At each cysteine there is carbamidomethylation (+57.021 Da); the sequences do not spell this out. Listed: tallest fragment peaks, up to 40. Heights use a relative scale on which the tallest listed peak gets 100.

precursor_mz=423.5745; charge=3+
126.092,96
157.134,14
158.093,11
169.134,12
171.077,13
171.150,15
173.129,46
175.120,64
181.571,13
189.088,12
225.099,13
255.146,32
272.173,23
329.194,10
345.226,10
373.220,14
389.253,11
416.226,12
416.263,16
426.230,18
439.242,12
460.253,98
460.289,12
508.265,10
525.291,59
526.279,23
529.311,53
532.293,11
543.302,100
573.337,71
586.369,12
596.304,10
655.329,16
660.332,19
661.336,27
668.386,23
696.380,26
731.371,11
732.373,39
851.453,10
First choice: RPGQSK[+42.0106]LSTPR, 99%
Modifications: acetylation on K6
Calculated mass: 1267.6997 Da
Explained intensity: 46%
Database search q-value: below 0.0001
Neutral mass: 1267.702 Da
Order taken from the database: R1-Q4
Peaks accounted for:
| m/z | ion |
|---|---|
| 126.092 | immonium K(ac)-NH3 |
| 158.093 | y1-NH3 |
| 175.120 | y1 |
| 255.146 | y2-NH3 |
| 272.173 | y2 |
| 373.220 | y3 |
| 439.242 | b4 |
| 460.253 | y4 |
| 508.265 | b5-H2O |
| 526.279 | b5 |
| 573.337 | y5 |
| 668.386 | a6 |
| 696.380 | b6 |

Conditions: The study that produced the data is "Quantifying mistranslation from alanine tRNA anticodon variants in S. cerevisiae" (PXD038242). organism=Saccharomyces cerevisiae. The sample: material: cells; medium: medium lacking leucine and uracil. The peptides come from proteins digested with trypsin. The instrument was Orbitrap Eclipse, and the fragmentation method was HCD.